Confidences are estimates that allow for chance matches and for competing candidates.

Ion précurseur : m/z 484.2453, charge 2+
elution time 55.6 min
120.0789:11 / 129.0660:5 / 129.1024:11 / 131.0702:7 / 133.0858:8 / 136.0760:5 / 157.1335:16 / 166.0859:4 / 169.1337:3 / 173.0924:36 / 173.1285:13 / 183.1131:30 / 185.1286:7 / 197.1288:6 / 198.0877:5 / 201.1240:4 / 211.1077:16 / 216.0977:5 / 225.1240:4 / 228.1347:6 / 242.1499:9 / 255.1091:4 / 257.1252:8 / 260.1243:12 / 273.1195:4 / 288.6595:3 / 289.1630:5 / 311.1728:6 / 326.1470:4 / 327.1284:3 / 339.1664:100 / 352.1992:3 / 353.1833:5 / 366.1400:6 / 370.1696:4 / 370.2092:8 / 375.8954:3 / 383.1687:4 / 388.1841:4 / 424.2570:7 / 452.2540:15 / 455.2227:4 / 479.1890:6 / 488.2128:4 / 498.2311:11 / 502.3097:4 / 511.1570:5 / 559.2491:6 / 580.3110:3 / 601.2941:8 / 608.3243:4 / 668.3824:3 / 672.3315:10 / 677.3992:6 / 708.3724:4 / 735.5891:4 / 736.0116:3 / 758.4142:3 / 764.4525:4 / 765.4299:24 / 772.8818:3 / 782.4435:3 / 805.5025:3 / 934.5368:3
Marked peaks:
173.0924  y2 +GP
260.1243  y3 +S
388.1841  y4 +Q
211.1077  b2 +(-17.03)-QV
339.1664  b3 +Q
452.2540  b4 +L
580.3110  b5 +Q
708.3724  b6 +Q
370.1696  y4-H2O
498.2311  y5-H2O
183.1131  a2
311.1728  a3
424.2570  a4
198.0877  int QS-H2O
216.0977  int QS
228.1347  int VQ
242.1499  int QL
255.1091  int QSG-H2O
257.1252  int QQ
273.1195  int QSG
370.2092  int QLQ
Best candidate: (-17.03)-QVQLQQSGP (high, 99%)
Molecular formula: C41H66N12O15 | Theoretical neutral mass: 966.4771 Da | Intensity explained: 54% | Cleavages seen: 6 of 8 | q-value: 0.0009 | Source protein: Immunoglobulin heavy variable 6-1 (IGHV6-1, A0A0B4J1U7) | Protein positions: 21-29 | Taxon: Homo sapiens
Probably co-isolated: IDRTDAISEEKLREIF (4+, m/z 484.51): y1 166.0859, b5 601.2941, b6 672.3315, y5 677.3992, y7 934.5368

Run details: The sample derives from Homo sapiens. Recorded for this sample: strain: SU-DIPG35; material: cultured cells; health: diffuse intrinsic pontine glioma; medium: tumor stem medium; extract: HLA-A2 peptide pull-down (BB7.2); method: Q Exactive Plus, nanoLC-MS/MS DDA. Enzyme: none (no digestion step).